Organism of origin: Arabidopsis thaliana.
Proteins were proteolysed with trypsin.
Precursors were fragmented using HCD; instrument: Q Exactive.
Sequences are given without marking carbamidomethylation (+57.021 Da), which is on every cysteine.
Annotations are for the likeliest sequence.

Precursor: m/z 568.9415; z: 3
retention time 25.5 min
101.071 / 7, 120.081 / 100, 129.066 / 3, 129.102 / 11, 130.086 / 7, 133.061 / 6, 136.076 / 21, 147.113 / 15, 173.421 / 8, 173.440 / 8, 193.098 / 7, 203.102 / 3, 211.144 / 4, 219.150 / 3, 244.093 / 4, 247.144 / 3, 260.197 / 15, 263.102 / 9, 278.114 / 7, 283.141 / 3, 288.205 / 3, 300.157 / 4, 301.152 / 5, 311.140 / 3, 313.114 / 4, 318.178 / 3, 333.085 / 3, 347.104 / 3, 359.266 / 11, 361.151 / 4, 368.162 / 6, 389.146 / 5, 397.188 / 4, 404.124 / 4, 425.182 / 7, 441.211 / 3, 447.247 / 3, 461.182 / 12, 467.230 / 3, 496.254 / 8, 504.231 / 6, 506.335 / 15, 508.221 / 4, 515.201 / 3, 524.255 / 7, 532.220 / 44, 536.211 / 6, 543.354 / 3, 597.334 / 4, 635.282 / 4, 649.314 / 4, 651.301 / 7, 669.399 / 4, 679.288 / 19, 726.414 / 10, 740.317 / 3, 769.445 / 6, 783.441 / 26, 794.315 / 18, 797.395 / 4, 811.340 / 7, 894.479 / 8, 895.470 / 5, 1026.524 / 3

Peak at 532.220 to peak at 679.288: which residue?
The distance between the peaks is 147.068, which fits the residue mass of phenylalanine (F), 147.068.

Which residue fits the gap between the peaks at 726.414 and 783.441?
That is a gap of 57.027, so it matches glycine (G) (residue mass 57.021).

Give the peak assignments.
147.113 (y1+), 260.197 (y2+), 359.266 (y3+), 506.335 (y4+), 669.399 (y5+), 726.414 (y6+), 783.441 (y7+), 1026.524 (y9+), 301.152 (b3+), 461.182 (b4+), 532.220 (b5+), 679.288 (b6+), 794.315 (b7+), 129.102 (y1-H2O+), 130.086 (y1-NH3+), 894.479 (y8-NH3+), 283.141 (b3-H2O+), 389.146 (b7-NH3++), 219.150 (int FV-CO), 244.093 (int DQ), 247.144 (int FV), 263.102 (int FD), 278.114 (int GGY), 311.140 (int YF), 333.085 (int GDC), 347.104 (int DCA), 368.162 (int GYF), 404.124 (int GDCA), 425.182 (int GGYF), 467.230 (int GYFV), 101.071 (immonium Q), 120.081 (immonium F), 136.076 (immonium Y)

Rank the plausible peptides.
KGDCAFDQGGYFVIK
Chance of being right: 0.99
Next best: nothing close

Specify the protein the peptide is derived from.
DNA-directed RNA polymerases IV and V subunit 2 (NRPD2, Q9LK40), residues 197 to 211; number of other genes with the same peptide: 2.

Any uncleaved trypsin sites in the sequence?
The missed-cleavage count is 1, with no cut after K1.

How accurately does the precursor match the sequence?
+2.9 ppm, based on a calculated m/z of 568.9399.